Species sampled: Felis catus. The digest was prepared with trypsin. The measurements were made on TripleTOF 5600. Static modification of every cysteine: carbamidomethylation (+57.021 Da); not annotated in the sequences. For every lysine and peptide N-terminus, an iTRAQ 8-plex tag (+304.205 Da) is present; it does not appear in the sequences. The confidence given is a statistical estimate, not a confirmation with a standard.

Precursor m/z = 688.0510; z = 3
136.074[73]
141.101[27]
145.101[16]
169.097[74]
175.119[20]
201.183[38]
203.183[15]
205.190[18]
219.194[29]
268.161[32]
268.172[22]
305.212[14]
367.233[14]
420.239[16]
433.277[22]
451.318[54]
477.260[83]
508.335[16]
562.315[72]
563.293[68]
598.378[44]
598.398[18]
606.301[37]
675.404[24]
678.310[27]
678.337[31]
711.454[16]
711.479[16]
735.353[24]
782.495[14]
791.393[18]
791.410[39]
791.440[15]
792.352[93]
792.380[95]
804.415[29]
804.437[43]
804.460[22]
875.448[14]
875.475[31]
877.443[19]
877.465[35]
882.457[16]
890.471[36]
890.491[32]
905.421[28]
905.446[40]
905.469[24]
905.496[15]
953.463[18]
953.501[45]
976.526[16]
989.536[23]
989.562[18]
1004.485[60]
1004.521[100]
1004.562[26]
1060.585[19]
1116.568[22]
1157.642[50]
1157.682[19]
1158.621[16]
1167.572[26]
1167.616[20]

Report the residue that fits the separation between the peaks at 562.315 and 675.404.
The match is leucine or isoleucine (L/I): gap 113.089, residue mass 113.084.

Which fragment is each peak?
- y(1), 451.318
- y(2), 598.378
- y(3), 711.479
- y(4), 782.495
- b(1), 433.277
- b(2), 562.315
- b(3), 675.404
- b(4), 804.437
- b(5), 875.475
- b(6), 1004.521
- b(7), 1167.572
- a(6), 976.526
- Imm-Y, 136.074
- cleaved tag, 305.212

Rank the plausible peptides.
{"QELEAEYLAIFK": 0.90}